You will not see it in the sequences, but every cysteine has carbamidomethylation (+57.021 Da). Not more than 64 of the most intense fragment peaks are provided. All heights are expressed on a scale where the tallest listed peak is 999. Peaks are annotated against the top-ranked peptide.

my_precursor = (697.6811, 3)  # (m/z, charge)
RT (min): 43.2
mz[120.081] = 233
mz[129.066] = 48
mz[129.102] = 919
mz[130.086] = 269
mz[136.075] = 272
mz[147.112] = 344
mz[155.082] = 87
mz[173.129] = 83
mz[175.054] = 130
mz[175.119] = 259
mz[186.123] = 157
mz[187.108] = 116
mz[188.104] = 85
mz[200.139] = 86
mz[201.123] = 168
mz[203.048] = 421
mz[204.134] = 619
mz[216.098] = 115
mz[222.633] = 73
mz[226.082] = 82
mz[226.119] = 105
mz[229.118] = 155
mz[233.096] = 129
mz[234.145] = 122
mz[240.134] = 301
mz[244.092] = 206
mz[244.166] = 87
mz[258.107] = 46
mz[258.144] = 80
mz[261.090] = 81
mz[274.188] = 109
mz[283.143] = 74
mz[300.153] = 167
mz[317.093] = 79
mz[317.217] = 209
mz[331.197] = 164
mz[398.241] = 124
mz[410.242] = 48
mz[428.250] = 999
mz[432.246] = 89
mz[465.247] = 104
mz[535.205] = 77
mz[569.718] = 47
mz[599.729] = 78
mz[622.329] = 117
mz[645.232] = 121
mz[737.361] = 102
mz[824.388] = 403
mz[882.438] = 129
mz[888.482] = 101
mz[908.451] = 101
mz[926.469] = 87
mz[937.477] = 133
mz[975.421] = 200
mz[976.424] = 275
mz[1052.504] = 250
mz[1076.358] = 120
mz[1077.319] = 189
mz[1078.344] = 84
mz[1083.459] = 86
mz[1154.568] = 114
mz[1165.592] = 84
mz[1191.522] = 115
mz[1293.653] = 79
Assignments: 129.102 y(1)-H2O, 130.086 y(1)-NH3, 147.112 y(1), 226.119 internal-GPA, 234.145 y(2), 240.134 b(2)-H2O, 258.107 internal-EGA, 258.144 b(2), 300.153 internal-ALD, 331.197 y(3), 410.242 y(4)-H2O, 428.250 y(4), 465.247 b(5)-H2O, 622.329 y(6), 737.361 y(7), 824.388 y(8), 908.451 b(10)-H2O, 926.469 b(10), 937.477 y(9), 1052.504 y(10), 1154.568 b(12), 1165.592 y(11), 1293.653 y(13)
Putative IDs: {"EKGPASVEGALDLSDGHPPSK": "99%"}
PTMs: none
Matched intensity: 46%
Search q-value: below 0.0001
Measured neutral mass: 2090.021 Da

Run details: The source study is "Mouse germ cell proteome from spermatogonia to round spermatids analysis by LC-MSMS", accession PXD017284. Sampled organism(s): Mus musculus. The sample: material: male germ cells; time: round spermatids; fraction: fraction 1. Digestion enzyme: trypsin. Instrument: Q Exactive HF (fragmentation by HCD).